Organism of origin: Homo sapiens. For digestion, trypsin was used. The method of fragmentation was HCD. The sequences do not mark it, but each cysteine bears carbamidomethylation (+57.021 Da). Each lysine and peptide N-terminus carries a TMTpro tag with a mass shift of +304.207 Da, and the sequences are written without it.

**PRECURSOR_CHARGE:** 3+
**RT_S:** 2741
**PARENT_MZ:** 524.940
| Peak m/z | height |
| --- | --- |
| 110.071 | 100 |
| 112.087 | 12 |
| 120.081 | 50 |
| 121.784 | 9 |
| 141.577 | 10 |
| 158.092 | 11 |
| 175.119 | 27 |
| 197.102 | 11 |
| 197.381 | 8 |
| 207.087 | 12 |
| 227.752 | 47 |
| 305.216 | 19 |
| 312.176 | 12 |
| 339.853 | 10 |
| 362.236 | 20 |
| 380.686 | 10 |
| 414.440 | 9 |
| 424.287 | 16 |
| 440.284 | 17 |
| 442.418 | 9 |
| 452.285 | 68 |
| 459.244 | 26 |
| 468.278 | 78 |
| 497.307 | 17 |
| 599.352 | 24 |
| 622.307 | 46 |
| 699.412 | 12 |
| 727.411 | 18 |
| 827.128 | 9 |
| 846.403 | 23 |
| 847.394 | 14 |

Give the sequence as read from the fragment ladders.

A precursor at m/z 524.940 with charge 3+ means a neutral mass of 1571.798 Da.

y ladder, starting at 19.018 for water plus a proton, read from the C-terminus:
y1 175.119: +156.101 = R
y2 312.176: +137.057 = H
y3 459.244: +147.068 = F
y4 622.307: +163.063 = Y
y6 846.403: +224.096 = a gap (could be H + S, in either order)
Mass difference, last y ion to MH+: 726.40 = an unread stretch

b series (read from the N-terminus; start 1.007, a proton):
b1 452.285: +451.278 = F with the terminal +304.21
b2 599.352: +147.067 = F
b3 727.411: +128.059 = Q

Reading, N- to C-terminus: FFQ<224.096>YFHR (unresolved stretches are given as masses).

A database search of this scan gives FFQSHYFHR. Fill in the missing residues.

224.096 = SH (calculated 224.091)
Whole peptide: calculated 1571.796 Da, measured 1571.798.

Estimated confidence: 99%
Fragment matches: imm(H) (110.07); b1 (452.29); imm(F) (120.08); y4 (622.31); y1 (175.12); y3 (459.24); b2 (599.35); y6 (846.40); cleaved tag (305.22); b3 (727.41); a1 (424.29); y2 (312.18); imm(R-NH3) (112.09); a3 (699.41); y1-NH3 (158.09)